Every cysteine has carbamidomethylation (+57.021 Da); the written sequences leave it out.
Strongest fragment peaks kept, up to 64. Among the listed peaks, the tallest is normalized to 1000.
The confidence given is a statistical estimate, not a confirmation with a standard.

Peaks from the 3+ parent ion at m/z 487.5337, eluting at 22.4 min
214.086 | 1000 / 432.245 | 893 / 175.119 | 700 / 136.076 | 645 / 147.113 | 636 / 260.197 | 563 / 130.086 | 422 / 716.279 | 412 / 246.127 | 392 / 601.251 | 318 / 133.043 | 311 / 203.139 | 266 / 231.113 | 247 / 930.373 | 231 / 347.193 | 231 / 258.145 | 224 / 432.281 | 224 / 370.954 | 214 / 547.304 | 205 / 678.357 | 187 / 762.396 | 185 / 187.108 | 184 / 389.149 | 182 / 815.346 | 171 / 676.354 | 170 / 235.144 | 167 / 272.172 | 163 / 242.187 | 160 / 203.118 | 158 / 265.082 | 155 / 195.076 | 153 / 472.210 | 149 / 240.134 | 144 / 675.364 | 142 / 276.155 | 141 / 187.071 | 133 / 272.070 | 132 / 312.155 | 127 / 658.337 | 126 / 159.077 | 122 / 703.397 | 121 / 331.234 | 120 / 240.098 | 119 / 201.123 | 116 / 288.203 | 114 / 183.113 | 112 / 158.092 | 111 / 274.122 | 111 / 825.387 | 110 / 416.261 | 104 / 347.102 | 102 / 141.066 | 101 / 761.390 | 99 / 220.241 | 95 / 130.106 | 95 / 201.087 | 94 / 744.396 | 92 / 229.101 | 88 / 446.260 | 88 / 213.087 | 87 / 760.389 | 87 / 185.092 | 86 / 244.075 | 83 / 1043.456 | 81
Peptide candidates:
* AGECLDVDECHR - 99%
Cleavages seen: 7 of 11; Observed mass: 1459.579 Da; Order not shown by the fragments: A1-C4, C10-H11
Assignments:
* 175.119 = y1
* 472.210 = y3
* 601.251 = y4
* 716.279 = y5
* 815.346 = y6
* 930.373 = y7
* 1043.456 = y8
* 158.092 = y1-17
* 240.098 = b3-18
* 133.043 = imm. C(cam)

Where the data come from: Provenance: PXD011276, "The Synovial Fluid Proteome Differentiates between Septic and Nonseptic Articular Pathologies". Sampled organism(s): Equus caballus. Conditions of this sample: material: synovial fluid; health: osteoarthritis; extract: ProteoMiner low-abundance protein enrichment, on-bead tryptic digest. The peptides come from proteins digested with trypsin. Source instrument: Q Exactive.